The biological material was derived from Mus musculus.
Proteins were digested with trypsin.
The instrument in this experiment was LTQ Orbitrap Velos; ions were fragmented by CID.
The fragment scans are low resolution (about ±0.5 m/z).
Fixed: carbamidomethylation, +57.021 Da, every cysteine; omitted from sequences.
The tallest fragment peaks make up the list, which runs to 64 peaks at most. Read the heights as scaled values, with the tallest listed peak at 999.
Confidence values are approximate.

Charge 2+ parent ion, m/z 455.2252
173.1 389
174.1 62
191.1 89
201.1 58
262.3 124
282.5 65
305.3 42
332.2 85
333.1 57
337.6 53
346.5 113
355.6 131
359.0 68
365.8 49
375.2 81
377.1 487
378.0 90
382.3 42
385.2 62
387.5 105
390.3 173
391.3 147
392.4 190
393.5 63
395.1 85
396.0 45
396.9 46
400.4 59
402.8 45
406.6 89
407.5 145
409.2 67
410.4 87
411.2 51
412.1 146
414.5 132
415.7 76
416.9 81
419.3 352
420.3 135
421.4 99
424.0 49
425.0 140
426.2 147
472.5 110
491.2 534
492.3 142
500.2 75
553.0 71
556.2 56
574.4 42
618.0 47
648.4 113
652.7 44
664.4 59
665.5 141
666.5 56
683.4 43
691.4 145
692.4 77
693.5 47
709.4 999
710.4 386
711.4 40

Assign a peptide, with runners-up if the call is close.
  SLW(diox)TQSR | 90%

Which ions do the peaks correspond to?
262.3 is y2, 390.3 is y3, 491.2 is y4, 709.4 is y5, 201.1 is b2, 419.3 is b3, 648.4 is b5, 691.4 is y5-H2O, 173.1 is a2, 420.3 is b3 iso1, 492.3 is y4 iso1, 710.4 is y5 iso1

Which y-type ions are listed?
y2, y3, y4 and y5.

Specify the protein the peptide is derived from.
LIM domain and actin-binding protein 1 (Lima1, Q9ERG0), residues 211 to 217.

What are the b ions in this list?
b2, b3 and b5.

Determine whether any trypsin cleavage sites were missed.
None.